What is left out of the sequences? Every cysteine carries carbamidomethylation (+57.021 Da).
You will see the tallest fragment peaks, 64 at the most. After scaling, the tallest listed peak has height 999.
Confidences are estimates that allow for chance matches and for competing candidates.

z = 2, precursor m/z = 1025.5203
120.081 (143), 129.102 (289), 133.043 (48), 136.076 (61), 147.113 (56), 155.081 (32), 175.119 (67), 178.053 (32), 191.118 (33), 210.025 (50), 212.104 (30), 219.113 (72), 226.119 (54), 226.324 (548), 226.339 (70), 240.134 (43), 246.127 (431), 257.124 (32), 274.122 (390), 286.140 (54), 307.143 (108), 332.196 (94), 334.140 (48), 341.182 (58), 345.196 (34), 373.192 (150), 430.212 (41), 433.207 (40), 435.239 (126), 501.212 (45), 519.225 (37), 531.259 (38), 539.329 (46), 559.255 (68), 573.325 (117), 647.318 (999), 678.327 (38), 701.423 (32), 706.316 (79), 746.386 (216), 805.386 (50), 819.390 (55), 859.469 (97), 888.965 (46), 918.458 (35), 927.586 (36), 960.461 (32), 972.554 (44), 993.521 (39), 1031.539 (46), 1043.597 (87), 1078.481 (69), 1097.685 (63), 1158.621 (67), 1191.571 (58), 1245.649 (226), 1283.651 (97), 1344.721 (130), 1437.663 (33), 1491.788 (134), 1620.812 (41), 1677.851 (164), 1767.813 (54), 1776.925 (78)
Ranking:
1. CLVGEFVSDALLVPDKCK - secure, 99%
PTMs: only the fixed ones | Explained intensity: 71% | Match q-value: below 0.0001 | Observed mass: 2049.026 Da | Order taken from the database: C1-L2, P14-D15
Matched peaks:
120.081 143 immonium F
129.102 289 y1-H2O
133.043 48 a1
136.076 61 n/a
147.113 56 y1
155.081 32 n/a
175.119 67 n/a
178.053 32 n/a
191.118 33 n/a
210.025 50 n/a
212.104 30 n/a
219.113 72 n/a
226.119 54 n/a
226.324 548 n/a
226.339 70 n/a
240.134 43 n/a
246.127 431 a2
257.124 32 n/a
274.122 390 b2
286.140 54 internal-VGE
307.143 108 y2
332.196 94 n/a
334.140 48 internal-GEF
341.182 58 internal-PDK
345.196 34 a3
373.192 150 b3
430.212 41 b4
433.207 40 internal-VGEF
435.239 126 y3
501.212 45 internal-PDKC
519.225 37 n/a
531.259 38 a5
539.329 46 n/a
559.255 68 b5
573.325 117 n/a
647.318 999 y5
678.327 38 a6
701.423 32 n/a
706.316 79 b6
746.386 216 y6
805.386 50 b7
819.390 55 n/a
859.469 97 y7
888.965 46 y16++
918.458 35 n/a
927.586 36 n/a
960.461 32 n/a
972.554 44 y8
993.521 39 n/a
1031.539 46 n/a
1043.597 87 y9
1078.481 69 b10
1097.685 63 n/a
1158.621 67 y10
1191.571 58 b11
1245.649 226 y11
1283.651 97 n/a
1344.721 130 y12
1437.663 33 n/a
1491.788 134 y13
1620.812 41 n/a
1677.851 164 y15
1767.813 54 n/a
1776.925 78 y16
Looks chimeric with: AFLLMVSQHQQPQENEVAVLLKPISEK, charge 3, m/z 1026.22; its peaks: b2 = 219.113 | b3 = 332.196 | y5 = 573.325 | y6 = 701.423 | y8 = 927.586 | b11 = 1283.651

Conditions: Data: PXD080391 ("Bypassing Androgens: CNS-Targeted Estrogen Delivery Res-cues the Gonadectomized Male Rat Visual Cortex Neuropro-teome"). Sample: Rattus norvegicus. The sample: strain: Brown Norway; material: visual cortex; treatment: orchiectomy. The protease used was trypsin. The instrument was Orbitrap Exploris 480.